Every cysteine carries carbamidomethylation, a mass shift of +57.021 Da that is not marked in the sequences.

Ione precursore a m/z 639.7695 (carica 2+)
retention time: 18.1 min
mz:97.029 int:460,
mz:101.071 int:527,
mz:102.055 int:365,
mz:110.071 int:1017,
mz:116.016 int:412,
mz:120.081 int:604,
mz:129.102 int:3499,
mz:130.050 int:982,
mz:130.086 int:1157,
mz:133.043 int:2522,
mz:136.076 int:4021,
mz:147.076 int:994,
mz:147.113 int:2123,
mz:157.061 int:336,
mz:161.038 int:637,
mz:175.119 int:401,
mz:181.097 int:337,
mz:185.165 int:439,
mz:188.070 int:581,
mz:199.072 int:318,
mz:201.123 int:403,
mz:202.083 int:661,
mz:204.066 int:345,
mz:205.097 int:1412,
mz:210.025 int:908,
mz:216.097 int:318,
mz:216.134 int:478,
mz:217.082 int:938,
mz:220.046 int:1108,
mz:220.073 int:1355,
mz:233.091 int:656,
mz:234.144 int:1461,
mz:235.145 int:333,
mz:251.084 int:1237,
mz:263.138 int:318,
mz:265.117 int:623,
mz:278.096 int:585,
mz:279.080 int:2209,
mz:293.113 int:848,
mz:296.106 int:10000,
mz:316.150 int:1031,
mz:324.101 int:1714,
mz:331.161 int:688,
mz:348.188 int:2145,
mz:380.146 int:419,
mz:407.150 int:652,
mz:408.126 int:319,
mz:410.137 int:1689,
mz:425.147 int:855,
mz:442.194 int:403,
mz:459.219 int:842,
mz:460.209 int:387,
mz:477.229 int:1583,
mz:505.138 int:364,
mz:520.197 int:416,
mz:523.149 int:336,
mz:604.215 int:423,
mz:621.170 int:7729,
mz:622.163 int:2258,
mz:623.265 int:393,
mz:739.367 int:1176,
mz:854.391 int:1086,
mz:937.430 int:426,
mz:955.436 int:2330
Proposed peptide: CYTDVYENSK (confidence 0.99)
Modified residues: only the fixed ones; Monoisotopic mass: 1277.5234 Da; Precursor mass error: +0.8 ppm; Explained intensity: 57%; Bond coverage: 7 of 9; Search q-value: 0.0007; Protein match: Protein transport protein SEC16, putative (PF3D7_1119900, Q8IIG8); Organism: Plasmodium falciparum; Measured neutral mass: 1277.524 Da
Matched peaks:
- y1 +K, 147.113
- y2 +S, 234.144
- y3 +N, 348.188
- y4 +E, 477.229
- y6 +VY, 739.367
- y7 +D, 854.391
- y8 +T, 955.436
- b2 +CY, 324.101
- b3 +T, 425.147
- y1-H2O, 129.102
- y1-NH3, 130.086
- y2-H2O, 216.134
- y3-NH3, 331.161
- y4-H2O, 459.219
- y5-NH3, 623.265
- y8-H2O, 937.430
- a1, 133.043
- a2, 296.106
- TD-H2O internal, 199.072
- NS internal, 202.083
- TD internal, 217.082
- VY-CO internal, 235.145
- VY internal, 263.138
- YT internal, 265.117
- YE internal, 293.113
- TDV internal, 316.150
- YTD internal, 380.146
- imm. E, 102.055
- imm. Y, 136.076

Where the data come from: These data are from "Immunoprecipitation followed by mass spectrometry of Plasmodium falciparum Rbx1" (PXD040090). Source organism: Plasmodium falciparum 3D7. Recorded for this sample: treatment: Myc-Trap immunoprecipitation; extract: anti-Myc immunoprecipitate eluate. Digestion of the proteins employed trypsin. MS2 spectra: HCD, acquired on Q Exactive HF.